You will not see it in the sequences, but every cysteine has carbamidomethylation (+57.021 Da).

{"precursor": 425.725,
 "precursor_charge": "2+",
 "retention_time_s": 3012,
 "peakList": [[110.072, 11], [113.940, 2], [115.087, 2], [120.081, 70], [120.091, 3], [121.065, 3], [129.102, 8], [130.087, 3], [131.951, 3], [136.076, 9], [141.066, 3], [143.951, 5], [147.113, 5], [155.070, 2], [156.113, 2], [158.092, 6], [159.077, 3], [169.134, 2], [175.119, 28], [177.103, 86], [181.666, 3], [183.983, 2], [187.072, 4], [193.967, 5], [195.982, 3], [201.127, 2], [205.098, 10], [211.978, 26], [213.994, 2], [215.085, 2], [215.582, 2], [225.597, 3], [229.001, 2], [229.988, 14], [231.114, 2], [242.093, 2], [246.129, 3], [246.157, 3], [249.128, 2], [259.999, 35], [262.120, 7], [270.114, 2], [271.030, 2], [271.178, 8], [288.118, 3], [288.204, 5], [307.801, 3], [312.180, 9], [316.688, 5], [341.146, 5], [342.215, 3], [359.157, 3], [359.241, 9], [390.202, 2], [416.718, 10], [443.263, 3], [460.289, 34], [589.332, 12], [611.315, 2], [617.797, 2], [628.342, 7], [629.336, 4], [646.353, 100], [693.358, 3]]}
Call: GFGETALR [confident]
Elemental formula: C37H59N11O12; Theoretical neutral mass: 849.4345 Da; Backbone bonds with an ion: 6 of 7; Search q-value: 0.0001; Protein's organism: Mycobacterium tuberculosis
Ion assignments: 120.081 is imm(F) | 158.092 is y1-NH3 | 159.077 is internal GE-CO | 175.119 is y1 | 177.103 is a2 | 187.072 is internal GE | 205.098 is b2 | 262.120 is b3 | 271.178 is y2-NH3 | 288.118 is internal GET | 288.204 is y2 | 342.215 is y3-NH3 | 359.157 is internal GETA | 359.241 is y3 | 416.718 is prec-H2O++ | 443.263 is y4-NH3 | 460.289 is y4 | 589.332 is y5 | 628.342 is y6-H2O | 646.353 is y6

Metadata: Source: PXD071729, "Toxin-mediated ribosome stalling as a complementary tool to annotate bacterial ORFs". The biological material was derived from Mycobacterium tuberculosis H37Rv. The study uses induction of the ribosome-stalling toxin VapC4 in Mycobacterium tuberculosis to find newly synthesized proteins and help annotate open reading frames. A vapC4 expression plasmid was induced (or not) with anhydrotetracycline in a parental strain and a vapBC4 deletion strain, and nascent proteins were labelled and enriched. Protease: trypsin. Which instrument? Orbitrap Eclipse.